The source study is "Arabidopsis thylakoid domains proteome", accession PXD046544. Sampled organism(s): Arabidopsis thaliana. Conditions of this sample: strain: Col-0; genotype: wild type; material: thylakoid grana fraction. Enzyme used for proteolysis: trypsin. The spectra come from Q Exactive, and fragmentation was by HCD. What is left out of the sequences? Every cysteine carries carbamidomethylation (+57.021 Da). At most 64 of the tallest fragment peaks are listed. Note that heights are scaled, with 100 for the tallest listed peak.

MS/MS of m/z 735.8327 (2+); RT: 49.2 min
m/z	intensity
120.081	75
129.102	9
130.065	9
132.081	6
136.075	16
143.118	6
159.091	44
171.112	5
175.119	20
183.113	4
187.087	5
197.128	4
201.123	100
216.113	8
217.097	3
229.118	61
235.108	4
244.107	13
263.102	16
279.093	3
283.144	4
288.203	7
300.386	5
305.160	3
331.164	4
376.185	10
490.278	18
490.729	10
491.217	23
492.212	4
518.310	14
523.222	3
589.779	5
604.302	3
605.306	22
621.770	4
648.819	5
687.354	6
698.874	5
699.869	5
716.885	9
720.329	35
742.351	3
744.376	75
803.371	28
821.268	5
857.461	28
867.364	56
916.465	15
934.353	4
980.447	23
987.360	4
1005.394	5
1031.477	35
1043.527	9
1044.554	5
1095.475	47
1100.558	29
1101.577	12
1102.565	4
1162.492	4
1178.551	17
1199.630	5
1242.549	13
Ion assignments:
mz,ion
175.119,y1
288.203,y2
490.278,y3
605.306,y4
720.329,y5
867.364,y6
980.447,y7
490.729,y7++
1095.475,y8
1242.549,y9
621.770,y9++
229.118,b2
376.185,b3
491.217,b4
604.302,b5
803.371,y6-CH4SO
1031.477,y8-CH4SO
1178.551,y9-CH4SO
589.779,y9-CH4SO++
201.123,a2
235.108,int FD-CO
263.102,int FD
523.222,int FDIM[Oxidation]
120.081,imm F
159.091,imm W
Likeliest peptide: DLFDIM[Oxidation]DDW[Oxidation]LR - 0.90
Modifications: oxidation on M6 and oxidation on W9 | Formula: C65H95N15O22S | Backbone bonds with an ion: 9 of 10 | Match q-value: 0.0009 | Species: Arabidopsis thaliana